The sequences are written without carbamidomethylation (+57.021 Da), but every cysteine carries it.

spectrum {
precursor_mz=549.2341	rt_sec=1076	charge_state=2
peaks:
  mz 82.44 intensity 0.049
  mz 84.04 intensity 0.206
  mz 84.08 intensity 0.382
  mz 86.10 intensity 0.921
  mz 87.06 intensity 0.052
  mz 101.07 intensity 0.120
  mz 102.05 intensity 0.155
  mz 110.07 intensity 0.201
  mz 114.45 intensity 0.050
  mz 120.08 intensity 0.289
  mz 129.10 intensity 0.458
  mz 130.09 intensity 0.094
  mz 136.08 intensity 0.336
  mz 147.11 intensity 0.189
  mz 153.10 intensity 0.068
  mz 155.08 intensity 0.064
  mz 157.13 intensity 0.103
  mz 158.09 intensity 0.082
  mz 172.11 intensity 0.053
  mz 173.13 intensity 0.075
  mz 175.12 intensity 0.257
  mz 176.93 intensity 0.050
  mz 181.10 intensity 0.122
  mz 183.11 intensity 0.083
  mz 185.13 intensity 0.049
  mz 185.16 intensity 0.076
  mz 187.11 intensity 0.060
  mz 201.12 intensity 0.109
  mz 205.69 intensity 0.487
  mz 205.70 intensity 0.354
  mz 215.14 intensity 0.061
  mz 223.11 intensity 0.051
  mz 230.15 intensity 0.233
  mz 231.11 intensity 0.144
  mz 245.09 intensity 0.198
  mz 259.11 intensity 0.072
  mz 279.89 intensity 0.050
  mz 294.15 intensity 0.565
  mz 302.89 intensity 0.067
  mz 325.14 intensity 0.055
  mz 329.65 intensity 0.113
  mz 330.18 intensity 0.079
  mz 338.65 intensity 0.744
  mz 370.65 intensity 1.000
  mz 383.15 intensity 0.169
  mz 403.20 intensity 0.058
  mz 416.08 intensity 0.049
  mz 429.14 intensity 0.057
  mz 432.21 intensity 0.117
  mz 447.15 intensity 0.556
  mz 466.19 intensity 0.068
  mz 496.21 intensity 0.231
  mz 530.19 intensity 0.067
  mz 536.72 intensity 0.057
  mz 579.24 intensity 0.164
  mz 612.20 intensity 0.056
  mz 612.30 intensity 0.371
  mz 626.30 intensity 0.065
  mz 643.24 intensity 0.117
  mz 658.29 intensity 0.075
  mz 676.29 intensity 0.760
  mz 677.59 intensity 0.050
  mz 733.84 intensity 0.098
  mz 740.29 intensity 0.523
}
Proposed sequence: (-17.03)-QFVPM(+15.99)SDM(+15.99)K
Est. probability: 99%
Modified residues: cyclisation to pyroglutamate on the N-terminus, oxidation on M5 and oxidation on M8 | Precursor mass error: -3.0 ppm | Matched intensity: 55% | Bonds covered: 6 of 8 | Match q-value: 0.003 | Protein match: Titin (Ttn, A2ASS6) | Location: 33781-33789
Fragment assignments: 147.11 = y1 +K, 294.15 = y2 +M(+15.99), 496.21 = y4 +SD, 643.24 = y5 +M(+15.99), 740.29 = y6 +P, 370.65 = y6^2, 259.11 = b2 +(-17.03)-QF, 129.10 = y1-H2O, 130.09 = y1-NH3, 230.15 = y2-CH4SO, 432.21 = y4-CH4SO, 579.24 = y5-CH4SO, 676.29 = y6-CH4SO, 338.65 = y6-CH4SO^2, 84.04 = a1, 231.11 = a2, 330.18 = a3, 447.15 = int PM(+15.99)SD, 84.08 = immonium K-NH3, 101.07 = immonium Q, 120.08 = immonium F

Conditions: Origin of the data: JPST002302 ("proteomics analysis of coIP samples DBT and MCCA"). The specimen is from Mus musculus. enzyme=trypsin. Spectra from Q Exactive, fragmentation method HCD.